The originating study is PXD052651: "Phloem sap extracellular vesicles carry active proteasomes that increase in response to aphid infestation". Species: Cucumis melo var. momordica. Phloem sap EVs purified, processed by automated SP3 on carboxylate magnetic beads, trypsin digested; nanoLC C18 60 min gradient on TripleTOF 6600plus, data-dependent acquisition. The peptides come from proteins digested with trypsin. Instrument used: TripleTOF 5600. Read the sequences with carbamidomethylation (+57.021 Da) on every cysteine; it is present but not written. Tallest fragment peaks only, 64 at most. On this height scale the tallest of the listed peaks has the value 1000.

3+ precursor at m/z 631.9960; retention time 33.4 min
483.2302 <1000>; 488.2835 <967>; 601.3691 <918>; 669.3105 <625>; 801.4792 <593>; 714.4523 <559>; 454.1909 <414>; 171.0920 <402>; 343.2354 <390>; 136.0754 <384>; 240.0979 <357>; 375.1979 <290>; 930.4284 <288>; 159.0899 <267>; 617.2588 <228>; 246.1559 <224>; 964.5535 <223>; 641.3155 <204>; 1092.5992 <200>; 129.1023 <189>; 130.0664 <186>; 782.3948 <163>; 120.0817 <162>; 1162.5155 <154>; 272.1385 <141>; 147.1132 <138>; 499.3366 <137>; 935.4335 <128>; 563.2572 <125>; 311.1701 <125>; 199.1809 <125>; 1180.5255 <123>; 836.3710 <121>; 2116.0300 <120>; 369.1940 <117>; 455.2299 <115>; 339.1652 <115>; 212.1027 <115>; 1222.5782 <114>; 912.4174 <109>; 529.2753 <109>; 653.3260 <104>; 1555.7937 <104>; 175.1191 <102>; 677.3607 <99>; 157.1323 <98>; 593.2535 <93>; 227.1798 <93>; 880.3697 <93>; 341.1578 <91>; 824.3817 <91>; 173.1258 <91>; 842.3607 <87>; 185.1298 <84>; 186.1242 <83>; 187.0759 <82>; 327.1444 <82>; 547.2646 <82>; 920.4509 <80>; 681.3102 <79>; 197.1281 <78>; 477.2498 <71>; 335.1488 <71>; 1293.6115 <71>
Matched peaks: 175.1191 -> y1 +R | 246.1559 -> y2 +A | 375.1979 -> y3 +E | 488.2835 -> y4 +I | 601.3691 -> y5 +L | 714.4523 -> y6 +L | 801.4792 -> y7 +S | 964.5535 -> y8 +Y | 1092.5992 -> y9 +Q | 1555.7937 -> y13 | 240.0979 -> b2 +(pyro)-QQ | 339.1652 -> b3 +V | 454.1909 -> b4 +D | 617.2588 -> b5 +Y | 930.4284 -> b8 +GKQ | 1180.5255 -> b10 +YS | 1293.6115 -> b11 +L | 912.4174 -> b8-H2O | 1162.5155 -> b10-H2O | 212.1027 -> a2 | 311.1701 -> a3 | 186.1242 -> int(GK) | 136.0754 -> imm. Y
Leading candidate: (pyro)-QQVDYGKQYSLLIEAR
Certainty: 99%
Lower-ranked matches: n/a
Modifications: cyclisation to pyroglutamate on the N-terminus
Formula: C85H132N22O27
Mass error: +1.6 ppm
Share of listed intensity explained: 50%
Backbone bonds with an ion: 13 of 15
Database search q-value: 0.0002
Protein: Cystatin Hv-CPI6 (E5676_scaffold836G00250, A0A5A7SX36)
Location: 45-60
Protein's organism: Cucumis melo
Precursor neutral mass: 1892.966 Da
Residues the ladder does not order: Q1-Q2, G6-K7